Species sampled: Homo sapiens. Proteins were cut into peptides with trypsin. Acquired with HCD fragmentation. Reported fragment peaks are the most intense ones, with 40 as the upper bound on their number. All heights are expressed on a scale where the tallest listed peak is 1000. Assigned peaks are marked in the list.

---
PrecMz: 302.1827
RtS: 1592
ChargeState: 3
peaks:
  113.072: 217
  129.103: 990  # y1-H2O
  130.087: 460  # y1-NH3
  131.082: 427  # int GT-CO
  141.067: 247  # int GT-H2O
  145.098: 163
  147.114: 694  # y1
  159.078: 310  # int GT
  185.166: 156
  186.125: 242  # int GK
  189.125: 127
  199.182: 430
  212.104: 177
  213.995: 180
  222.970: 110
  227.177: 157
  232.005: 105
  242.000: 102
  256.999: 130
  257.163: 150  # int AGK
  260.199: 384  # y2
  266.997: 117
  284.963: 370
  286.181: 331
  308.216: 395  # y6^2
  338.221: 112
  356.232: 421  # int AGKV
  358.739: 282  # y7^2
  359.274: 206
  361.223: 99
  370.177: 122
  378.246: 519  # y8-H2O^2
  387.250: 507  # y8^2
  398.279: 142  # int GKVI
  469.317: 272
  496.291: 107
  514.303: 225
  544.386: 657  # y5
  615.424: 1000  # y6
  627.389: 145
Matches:
#1 MGTAGKVIK (99%)
Modifications: none
Molecular formula: C39H73N11O11S
Calculated monoisotopic mass: 903.5212 Da
Precursor mass error: +5.6 ppm
Matched intensity: 65%
From protein: All-trans-retinol dehydrogenase [NAD(+)] ADH7 (ADH7, P40394)
Location: 13-21
Taxon: Homo sapiens